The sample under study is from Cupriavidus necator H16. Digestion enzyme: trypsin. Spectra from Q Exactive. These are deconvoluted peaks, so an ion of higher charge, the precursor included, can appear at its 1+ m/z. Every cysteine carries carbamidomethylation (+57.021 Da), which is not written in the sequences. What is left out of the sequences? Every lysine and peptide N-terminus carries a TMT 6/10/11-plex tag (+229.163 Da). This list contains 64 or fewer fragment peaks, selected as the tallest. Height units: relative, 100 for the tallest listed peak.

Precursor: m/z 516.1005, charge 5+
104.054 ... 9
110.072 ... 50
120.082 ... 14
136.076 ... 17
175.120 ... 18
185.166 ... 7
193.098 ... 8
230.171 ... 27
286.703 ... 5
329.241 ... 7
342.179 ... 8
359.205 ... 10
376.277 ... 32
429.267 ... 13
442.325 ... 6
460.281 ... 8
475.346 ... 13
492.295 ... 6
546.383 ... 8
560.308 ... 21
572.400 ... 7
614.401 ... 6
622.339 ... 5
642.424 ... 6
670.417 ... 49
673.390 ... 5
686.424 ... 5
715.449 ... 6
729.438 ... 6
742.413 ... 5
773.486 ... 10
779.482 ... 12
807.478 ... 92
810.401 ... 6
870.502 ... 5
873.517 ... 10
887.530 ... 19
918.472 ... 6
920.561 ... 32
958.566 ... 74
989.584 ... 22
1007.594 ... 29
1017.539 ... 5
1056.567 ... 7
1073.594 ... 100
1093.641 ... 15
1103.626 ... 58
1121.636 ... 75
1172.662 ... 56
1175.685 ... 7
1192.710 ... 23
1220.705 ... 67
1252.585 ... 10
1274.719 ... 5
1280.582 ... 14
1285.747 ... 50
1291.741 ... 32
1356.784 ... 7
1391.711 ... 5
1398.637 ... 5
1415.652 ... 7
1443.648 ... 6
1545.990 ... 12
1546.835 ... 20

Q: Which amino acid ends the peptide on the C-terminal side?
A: R (arginine).

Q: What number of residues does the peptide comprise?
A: Peptide length = 20 residues.

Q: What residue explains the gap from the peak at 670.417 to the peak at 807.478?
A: The match is histidine (H): gap 137.061, residue mass 137.059.

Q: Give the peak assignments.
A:
ion	m/z
immonium M	104.054
immonium H	110.072
y1	175.120
tag ion	230.171
b1	329.241
y3-17	342.179
y3	359.205
b2	460.281
a4	642.424
b4	670.417
y5	773.486
a5	779.482
b5	807.478
y6-17	870.502
y6	887.530
b6	920.561
y7	958.566
b7-18	989.584
b7	1007.594
y8-17	1056.567
y8	1073.594
a8	1093.641
b8-18	1103.626
b8	1121.636
y9	1172.662
a9	1192.710
b9	1220.705
b10-17	1274.719
y10	1285.747
b10	1291.741
y11	1356.784

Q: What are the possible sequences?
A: VMPLHISNVALVDANGKPSR
Confidence: 99%

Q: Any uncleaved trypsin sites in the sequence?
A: No missed sites.

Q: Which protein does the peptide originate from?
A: Large ribosomal subunit protein uL24 (rplX, Q0K630), residues 60 to 79.

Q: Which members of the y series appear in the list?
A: y1, y3, y5, y6, y7, y8, y9, y10 and y11.

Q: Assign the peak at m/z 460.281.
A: The peak at m/z 460.281 is assigned to b2, which represents the first 2 residues (VM), charge 1+.